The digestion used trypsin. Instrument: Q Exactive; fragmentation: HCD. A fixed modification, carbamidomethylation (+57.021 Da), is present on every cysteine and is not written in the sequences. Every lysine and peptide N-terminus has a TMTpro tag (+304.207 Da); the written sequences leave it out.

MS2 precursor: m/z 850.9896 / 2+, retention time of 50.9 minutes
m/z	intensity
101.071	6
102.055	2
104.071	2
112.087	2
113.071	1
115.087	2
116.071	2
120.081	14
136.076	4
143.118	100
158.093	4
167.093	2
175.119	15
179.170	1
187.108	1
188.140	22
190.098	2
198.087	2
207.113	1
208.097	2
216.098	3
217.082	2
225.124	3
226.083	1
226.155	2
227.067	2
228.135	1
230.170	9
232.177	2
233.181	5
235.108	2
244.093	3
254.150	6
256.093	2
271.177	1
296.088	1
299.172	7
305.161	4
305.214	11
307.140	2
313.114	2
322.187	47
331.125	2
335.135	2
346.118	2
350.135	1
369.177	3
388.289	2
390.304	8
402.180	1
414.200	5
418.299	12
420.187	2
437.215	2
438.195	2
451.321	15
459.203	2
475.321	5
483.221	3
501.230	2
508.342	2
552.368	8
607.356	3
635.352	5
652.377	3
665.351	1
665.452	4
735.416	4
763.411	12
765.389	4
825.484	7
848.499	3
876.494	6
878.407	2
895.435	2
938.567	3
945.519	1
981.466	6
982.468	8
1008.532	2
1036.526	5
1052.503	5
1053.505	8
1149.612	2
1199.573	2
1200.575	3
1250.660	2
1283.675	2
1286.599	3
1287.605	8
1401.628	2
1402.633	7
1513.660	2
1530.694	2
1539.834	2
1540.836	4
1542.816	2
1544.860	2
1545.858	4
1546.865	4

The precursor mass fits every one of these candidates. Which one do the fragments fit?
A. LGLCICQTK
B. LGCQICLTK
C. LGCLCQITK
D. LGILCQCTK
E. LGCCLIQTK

B fits best.

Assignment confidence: very strong
Peak assignments: 101.07 is imm Q, 305.21 is cleaved tag, 390.30 is a1, 418.30 is b1, 451.32 is y1, 475.32 is b2, 552.37 is y2, 607.36 is a3, 635.35 is b3, 665.45 is y3, 735.42 is a4, 763.41 is b4, 825.48 is y4, 848.50 is a5, 876.49 is b5, 938.57 is y5, 1008.53 is a6, 1036.53 is b6, 1149.61 is b7, 1250.66 is b8, 1283.68 is y8